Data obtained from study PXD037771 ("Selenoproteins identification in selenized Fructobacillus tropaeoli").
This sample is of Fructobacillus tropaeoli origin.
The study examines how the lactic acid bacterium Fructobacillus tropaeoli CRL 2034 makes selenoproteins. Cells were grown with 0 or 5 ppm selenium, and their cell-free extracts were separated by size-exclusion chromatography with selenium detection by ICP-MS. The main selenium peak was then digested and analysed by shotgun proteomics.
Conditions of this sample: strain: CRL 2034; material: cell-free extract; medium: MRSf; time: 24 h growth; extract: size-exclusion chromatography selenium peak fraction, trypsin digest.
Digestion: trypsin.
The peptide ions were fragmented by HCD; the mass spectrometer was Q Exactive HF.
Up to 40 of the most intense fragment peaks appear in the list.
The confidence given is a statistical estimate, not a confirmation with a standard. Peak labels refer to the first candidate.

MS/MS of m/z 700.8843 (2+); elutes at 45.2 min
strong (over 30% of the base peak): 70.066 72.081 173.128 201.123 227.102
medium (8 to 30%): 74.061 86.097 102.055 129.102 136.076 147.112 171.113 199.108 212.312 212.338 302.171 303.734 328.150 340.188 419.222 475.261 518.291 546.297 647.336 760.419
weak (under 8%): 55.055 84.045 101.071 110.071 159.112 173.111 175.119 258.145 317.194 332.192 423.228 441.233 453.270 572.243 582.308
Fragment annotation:
ion	m/z
imm P	70.066
imm V	72.081
a1	74.061
imm E-H2O	84.045
imm L/I	86.097
imm Q	101.071
imm E	102.055
y1-H2O	129.102
y1	147.112
internal TP-CO	171.113
a2	173.128
internal TP	199.108
b2	201.123
internal PE	227.102
y2-NH3	258.145
b3	302.171
internal TPE	328.150
y3	332.192
internal PEL	340.188
y4	419.222
internal TPEL	441.233
internal PELI	453.270
y5	518.291
internal PELIE	582.308
y6	647.336
y7	760.419
Possible identities:
#1 TVTPELIEVSGQK 99%
PTMs: none
Chemical formula: C61H105N15O22
Calculated mass: 1399.7559 Da
Precursor mass error: -1.3 ppm
Explained intensity: 81%
Measured neutral mass: 1399.754 Da
Order not fixed by the main ion series: T1-V2, P4-L6, G11-Q12
Apparently also in the isolation window: HADTFYGDDDVESVASAAAR/3 at m/z 699.64, with y1 175.119, y3 317.194, y5 475.261, y6 546.297, b5 572.243